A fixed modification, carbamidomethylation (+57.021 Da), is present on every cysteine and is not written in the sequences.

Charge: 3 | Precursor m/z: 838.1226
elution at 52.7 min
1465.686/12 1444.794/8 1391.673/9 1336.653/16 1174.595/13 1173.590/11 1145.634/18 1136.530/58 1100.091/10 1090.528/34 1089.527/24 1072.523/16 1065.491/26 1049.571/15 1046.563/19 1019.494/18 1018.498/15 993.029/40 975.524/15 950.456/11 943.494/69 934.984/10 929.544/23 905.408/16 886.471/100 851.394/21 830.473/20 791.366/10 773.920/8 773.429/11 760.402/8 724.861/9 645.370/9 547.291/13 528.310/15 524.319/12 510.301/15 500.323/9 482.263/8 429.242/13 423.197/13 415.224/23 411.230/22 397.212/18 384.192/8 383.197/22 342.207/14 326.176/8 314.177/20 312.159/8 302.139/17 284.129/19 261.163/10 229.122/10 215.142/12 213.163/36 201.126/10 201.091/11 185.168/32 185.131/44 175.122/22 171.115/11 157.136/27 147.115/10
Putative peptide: LAETLVNPETGEIVASKDEILDR - 0.90
Calculated mass: 2511.3068 Da | Bond coverage: 14 of 22 | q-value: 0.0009 | Source protein: DNA-directed RNA polymerase subunit beta (rpoB, A0A1D2JV75) | Species: Brochothrix thermosphacta | Measured neutral mass: 2511.346 Da | Residues the ladder does not order: L1-A2, P8-E9, G11-I13, S16-K17, E19-D22
Peaks accounted for:
  157.136 a(2)
  175.122 y(1)
  185.131 b(2)
  284.129 AET-H2O internal
  302.139 AET internal
  314.177 b(3)
  342.207 EIV internal
  397.212 b(4)-H2O
  415.224 b(4)
  510.301 b(5)-H2O
  528.310 b(5)
  645.370 y(5)
  760.402 y(6)
  773.429 y(14)++
  886.471 y(16)++
  934.984 y(17)-NH3++
  943.494 y(17)++
  975.524 y(8)
  993.029 y(18)++
  1046.563 y(9)
  1049.571 y(19)++
  1100.091 y(20)++
  1145.634 y(10)
  1444.794 y(13)

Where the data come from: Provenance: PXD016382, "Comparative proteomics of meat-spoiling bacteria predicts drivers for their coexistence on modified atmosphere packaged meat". Sample conditions: material: bacterial cells; medium: meat simulation medium; time: exponential growth phase. The digesting enzyme was trypsin. Data were collected with HCD fragmentation on Q Exactive HF-X.